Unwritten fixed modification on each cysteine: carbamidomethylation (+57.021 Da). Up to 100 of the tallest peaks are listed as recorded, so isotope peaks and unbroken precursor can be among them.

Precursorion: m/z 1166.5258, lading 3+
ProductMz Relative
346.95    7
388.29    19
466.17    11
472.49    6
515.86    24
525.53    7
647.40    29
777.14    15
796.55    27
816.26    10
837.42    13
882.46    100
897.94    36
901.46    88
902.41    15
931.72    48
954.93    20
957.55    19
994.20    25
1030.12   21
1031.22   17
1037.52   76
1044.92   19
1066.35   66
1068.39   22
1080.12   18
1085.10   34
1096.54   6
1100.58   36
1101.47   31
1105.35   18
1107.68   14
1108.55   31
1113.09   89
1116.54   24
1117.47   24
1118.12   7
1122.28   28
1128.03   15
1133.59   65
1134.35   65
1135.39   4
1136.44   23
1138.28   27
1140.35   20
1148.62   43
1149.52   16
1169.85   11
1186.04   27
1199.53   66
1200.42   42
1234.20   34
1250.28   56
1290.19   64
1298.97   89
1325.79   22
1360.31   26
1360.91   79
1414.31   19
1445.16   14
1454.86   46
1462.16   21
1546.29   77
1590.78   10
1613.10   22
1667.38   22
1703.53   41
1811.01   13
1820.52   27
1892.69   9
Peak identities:
901.46	y9
515.86	y10++ +E
897.94	y18++
954.93	y19++ +L
1068.39	y21++ +VQ
1096.54	y22++ +G
1360.91	y27++
777.14	b8
1037.52	b10 +ME
1590.78	b16
1703.53	b17 +L
1234.20	b25++
1298.97	b26++ +E
1445.16	y29-H2O++
1100.58	b23-H3PO4++
1140.35	b23-H2O++
1186.04	b25-H3PO4++
1250.28	b26-H3PO4++
1290.19	b26-H2O++
1613.10	b34-H3PO4++
902.41	y9 isotope
Best candidate: [-17.0265]-QGHPSTGEMEPATGVQLAGS[+79.9663]GELVAEPGPSSTEAR (prob. 85%)
Modified residues: cyclisation to pyroglutamate on the N-terminus and phosphorylation on S20
Elemental formula: C142H226N41O58PS
Calculated monoisotopic mass: 3496.5454 Da
Protein match: Scm polycomb group protein like 2 (Scml2, B1AVB2)
Protein's organism: Mus musculus

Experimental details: The sample was taken from Mus musculus. Protease used: trypsin. Acquisition details: instrument LTQ Orbitrap, fragmentation CID. Fragment m/z values are accurate only to about 0.5.